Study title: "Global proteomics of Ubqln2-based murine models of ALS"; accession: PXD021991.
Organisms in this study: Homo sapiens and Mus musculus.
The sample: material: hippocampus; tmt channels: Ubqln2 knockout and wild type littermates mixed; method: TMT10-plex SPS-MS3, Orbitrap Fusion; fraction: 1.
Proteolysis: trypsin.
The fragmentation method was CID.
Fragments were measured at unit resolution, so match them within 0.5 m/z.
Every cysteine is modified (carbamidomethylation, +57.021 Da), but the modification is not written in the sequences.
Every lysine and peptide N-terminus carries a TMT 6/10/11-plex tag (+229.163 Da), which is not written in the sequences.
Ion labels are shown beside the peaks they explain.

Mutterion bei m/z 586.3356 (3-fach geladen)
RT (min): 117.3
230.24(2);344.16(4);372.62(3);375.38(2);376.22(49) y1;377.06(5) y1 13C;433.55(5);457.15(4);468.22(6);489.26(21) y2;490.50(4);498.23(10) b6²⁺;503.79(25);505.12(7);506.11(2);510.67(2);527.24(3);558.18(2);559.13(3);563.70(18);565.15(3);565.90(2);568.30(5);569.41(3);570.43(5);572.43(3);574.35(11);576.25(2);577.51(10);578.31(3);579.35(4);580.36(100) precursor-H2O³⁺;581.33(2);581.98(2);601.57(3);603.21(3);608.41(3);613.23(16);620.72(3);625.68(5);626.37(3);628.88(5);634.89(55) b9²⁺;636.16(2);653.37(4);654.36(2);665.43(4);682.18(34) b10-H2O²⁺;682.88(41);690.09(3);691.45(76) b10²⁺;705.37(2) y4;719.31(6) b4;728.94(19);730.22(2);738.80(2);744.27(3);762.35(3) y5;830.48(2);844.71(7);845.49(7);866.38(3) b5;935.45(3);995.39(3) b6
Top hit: TFQLFEGDTLK (prob. 0.99)
Modified residues: only the fixed ones
Calculated monoisotopic mass: 1755.9813 Da
Precursor mass error: +2.1 ppm
Matched intensity: 56%
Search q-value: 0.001
Neutral mass: 1755.985 Da
Order not shown by the fragments: T1-L4, D8-T9